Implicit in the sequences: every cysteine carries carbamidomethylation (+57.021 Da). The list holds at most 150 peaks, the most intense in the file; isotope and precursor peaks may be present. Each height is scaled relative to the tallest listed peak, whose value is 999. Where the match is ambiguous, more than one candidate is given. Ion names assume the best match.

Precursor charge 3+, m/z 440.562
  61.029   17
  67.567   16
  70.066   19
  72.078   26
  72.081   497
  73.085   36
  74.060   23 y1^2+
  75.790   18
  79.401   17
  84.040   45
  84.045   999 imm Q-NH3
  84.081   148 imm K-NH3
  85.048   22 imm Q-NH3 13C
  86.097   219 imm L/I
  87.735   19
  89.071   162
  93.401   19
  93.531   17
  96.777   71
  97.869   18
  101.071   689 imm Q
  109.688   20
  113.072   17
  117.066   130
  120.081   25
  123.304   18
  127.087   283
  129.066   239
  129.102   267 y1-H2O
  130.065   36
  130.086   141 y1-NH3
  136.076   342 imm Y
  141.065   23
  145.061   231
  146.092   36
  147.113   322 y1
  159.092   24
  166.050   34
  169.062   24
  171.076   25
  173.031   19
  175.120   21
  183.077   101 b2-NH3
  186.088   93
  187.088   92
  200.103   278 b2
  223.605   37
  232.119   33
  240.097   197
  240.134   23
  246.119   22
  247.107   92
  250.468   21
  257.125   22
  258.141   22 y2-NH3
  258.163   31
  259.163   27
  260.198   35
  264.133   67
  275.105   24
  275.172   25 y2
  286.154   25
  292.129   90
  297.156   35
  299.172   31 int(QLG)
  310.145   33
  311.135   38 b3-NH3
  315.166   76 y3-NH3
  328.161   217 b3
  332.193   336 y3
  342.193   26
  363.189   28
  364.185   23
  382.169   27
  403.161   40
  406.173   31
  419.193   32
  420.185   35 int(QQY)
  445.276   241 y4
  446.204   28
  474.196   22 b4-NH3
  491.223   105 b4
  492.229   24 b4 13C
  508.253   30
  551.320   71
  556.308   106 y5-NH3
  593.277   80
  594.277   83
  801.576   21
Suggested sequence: AQQYQQQLGQK
Confidence in the match: 0.99
Modified residues: none; Backbone bonds with an ion: 7 of 10; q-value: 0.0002; Protein match: Endolytic peptidoglycan transglycosylase RlpA (rlpA, Q8XBQ1); Protein positions: 304-314; Species: Escherichia coli

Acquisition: The study's record names Escherichia coli and Bacillus subtilis subsp. subtilis 6051-HGW. Conditions of this sample: strain: K12; material: cells; medium: M9 minimal medium with glucose; treatment: glucose-2-13C labeling; dose: 0% 13C2 glucose (natural abundance). Enzymatic digestion was performed using trypsin. Instrument: Q Exactive Plus (fragmentation by HCD).